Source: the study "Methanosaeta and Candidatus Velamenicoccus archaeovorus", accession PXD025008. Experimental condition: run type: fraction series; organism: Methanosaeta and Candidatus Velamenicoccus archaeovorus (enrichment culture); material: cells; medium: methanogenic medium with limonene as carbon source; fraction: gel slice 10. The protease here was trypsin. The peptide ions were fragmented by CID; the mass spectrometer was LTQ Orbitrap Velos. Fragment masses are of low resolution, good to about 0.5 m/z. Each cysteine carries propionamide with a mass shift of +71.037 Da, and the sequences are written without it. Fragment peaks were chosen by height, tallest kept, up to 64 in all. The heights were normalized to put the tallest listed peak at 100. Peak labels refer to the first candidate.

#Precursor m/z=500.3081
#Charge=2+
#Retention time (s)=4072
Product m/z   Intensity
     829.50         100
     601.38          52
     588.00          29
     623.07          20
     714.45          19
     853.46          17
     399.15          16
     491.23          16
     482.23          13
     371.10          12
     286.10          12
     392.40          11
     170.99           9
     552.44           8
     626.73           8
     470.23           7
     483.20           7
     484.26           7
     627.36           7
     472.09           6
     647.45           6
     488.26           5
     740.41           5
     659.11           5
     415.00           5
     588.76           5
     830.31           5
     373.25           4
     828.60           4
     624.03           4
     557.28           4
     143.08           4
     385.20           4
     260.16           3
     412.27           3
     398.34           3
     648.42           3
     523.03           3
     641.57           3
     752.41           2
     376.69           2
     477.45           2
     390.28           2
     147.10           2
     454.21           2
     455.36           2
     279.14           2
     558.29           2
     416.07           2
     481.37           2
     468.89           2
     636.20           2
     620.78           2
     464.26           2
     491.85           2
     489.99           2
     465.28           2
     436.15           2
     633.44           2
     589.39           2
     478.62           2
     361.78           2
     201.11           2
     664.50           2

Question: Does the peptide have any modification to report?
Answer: No.

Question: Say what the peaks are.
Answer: a2 143.08, y1 147.10, b2 170.99, y2 260.16, b3 286.10, y3 373.25, b4 399.15, a5 470.23, parent-H2O++ 491.23, y5 601.38, b6 627.36, y6 714.45, b7 740.41, y7 829.50, y7 iso1 830.31, b8 853.46

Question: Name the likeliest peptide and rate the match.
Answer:
1. GIDIVELLK (very high)

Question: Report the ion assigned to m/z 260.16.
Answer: The m/z 260.16 peak is y2, meaning the last 2 residues (LK), charge 1+.

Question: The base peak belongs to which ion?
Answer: The peak at m/z 829.50 is the ion y7, which here means the last 7 residues (DIVELLK), charge 1+.

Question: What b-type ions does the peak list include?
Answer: b2, b3, b4, b6, b7 and b8.

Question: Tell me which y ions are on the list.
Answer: y1, y2, y3, y5, y6 and y7.